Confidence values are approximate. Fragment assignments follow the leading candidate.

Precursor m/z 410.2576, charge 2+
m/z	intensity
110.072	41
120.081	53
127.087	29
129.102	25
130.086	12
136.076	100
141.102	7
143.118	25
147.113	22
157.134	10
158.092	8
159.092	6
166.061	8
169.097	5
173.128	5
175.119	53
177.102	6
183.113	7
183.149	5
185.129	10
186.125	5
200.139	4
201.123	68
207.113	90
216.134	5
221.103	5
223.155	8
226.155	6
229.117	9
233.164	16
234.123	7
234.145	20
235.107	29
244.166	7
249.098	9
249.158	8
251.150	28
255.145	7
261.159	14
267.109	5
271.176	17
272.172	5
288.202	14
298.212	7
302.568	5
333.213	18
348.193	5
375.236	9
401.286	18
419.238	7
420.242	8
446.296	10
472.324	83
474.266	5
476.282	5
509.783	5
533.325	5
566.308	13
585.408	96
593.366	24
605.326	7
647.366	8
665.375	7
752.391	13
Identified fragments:
- 136.076: immonium Y
- 157.134: int(IA-CO)
- 158.092: y1-NH3+
- 175.119: y1+
- 185.129: int(IA)
- 207.113: a2+
- 235.107: b2+
- 271.176: y2-NH3+
- 288.202: y2+
- 298.212: int(IAL)
- 348.193: b3+
- 401.286: y3+
- 472.324: y4+
- 585.408: y5+
Matches:
1. AYIALLR, 98%
Elemental formula: C39H66N10O9 | Mass error: -0.9 ppm | Share of listed intensity explained: 46% | Bond coverage: 5 of 6 | From protein: 5'-nucleotidase domain-containing protein 1 (GEV33_004310, A0A8J6LEK3) | Observed mass: 818.501 Da
Further peaks fit a co-eluting peptide: LHPSALEHFETSLR [z=4] - b2+ 251.150, y3+ 375.236, y4+ 476.282, y5+ 605.326, y6+ 752.391

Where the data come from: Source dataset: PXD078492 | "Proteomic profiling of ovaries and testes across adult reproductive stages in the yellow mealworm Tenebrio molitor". The sample material stems from Tenebrio molitor. Sample conditions: material: ovary; time: 1 days post-eclosion. Enzymatic digestion was performed using trypsin. The fragmentation method was HCD, and the measurements were made on Q Exactive HF.